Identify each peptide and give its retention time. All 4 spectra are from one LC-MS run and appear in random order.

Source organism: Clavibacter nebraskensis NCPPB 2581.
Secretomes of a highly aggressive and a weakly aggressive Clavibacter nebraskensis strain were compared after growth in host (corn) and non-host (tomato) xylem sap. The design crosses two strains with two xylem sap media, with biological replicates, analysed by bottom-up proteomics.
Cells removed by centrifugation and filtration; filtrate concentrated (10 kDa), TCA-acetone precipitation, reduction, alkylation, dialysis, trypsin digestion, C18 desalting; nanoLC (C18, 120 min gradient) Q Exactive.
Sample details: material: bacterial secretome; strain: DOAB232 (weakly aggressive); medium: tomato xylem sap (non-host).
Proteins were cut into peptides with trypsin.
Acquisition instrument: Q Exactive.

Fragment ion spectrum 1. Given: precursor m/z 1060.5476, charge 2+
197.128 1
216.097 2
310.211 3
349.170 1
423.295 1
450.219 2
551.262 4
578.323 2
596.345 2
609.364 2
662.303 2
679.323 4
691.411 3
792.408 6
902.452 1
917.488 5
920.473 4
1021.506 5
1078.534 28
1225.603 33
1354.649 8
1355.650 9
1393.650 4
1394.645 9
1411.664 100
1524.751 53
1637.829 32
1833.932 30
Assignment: NTAPVLLGEFGTQLQTTSDK
Conf.: 0.99
Peak identities: y13 (1411.664), y14 (1524.751), y11 (1225.603), y15 (1637.829), y10 (1078.534), y12 isotope (1355.650), y13-NH3 (1394.645), y12 (1354.649), y7 (792.408), y9 (1021.506), y17^2+ (917.488), y13-H2O (1393.650), y6 (679.323), y5 (551.262), y8 (920.473), int(PVL) (310.211), b7-H2O (691.411), y6-NH3 (662.303), b2 (216.097), y4 (450.219), b6-H2O (578.323), int(PVLL) (423.295), y8-H2O (902.452), int(PV) (197.128), y3 (349.170)
Eluted at 52.8 min

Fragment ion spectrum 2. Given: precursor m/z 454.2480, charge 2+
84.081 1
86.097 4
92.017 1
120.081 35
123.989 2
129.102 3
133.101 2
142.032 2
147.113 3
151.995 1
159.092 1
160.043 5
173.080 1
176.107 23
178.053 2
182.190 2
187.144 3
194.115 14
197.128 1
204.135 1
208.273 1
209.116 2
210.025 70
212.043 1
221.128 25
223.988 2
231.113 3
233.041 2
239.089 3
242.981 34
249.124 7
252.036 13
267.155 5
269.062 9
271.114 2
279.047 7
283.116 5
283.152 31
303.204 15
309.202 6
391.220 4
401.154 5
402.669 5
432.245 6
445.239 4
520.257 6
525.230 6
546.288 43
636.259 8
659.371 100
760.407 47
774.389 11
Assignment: FTINEGVK
Conf.: 0.99
Peak identities: y6 (659.371), y5 (546.288), Imm-F (120.081), a2 (221.128), y3 (303.204), b2 (249.124), y4 (432.245), Imm-L/I (86.097), p-H2O^2+ (445.239), b2-H2O (231.113), y1-H2O (129.102), y1 (147.113), Imm-K-NH3 (84.081)
Eluted at 29.6 min

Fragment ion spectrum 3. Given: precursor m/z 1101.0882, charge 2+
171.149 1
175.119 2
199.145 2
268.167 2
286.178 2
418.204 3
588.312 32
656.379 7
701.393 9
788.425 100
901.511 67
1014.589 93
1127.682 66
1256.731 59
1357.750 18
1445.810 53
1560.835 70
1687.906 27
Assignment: VVSLDQDSTEILLSLGLQDR
Conf.: 0.99
Peak identities: y7 (788.425), y9 (1014.589), y8 (901.511), y10 (1127.682), y11 (1256.731), y5 (588.312), y15 (1687.906), y12 (1357.750), y6 (701.393), y3 (418.204), b3 (286.178), b3-H2O (268.167), y1 (175.119), b2 (199.145), a2 (171.149)
Eluted at 65.1 min

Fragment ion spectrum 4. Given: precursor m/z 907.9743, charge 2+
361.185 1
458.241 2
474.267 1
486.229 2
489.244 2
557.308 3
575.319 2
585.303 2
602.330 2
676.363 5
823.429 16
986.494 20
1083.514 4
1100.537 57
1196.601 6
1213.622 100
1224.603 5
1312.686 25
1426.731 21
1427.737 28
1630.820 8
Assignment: IAGFNVLNYFTTLGER
Conf.: 0.99
Peak identities: y10 (1213.622), y9 (1100.537), y12 isotope (1427.737), y11 (1312.686), y12 (1426.731), y8 (986.494), y7 (823.429), y14 (1630.820), y10-NH3 (1196.601), y6 (676.363), y9-NH3 (1083.514), y5-H2O (557.308), b6 (602.330), b6-NH3 (585.303), y5 (575.319), y3 (361.185), y4 (474.267)
Eluted at 69.2 min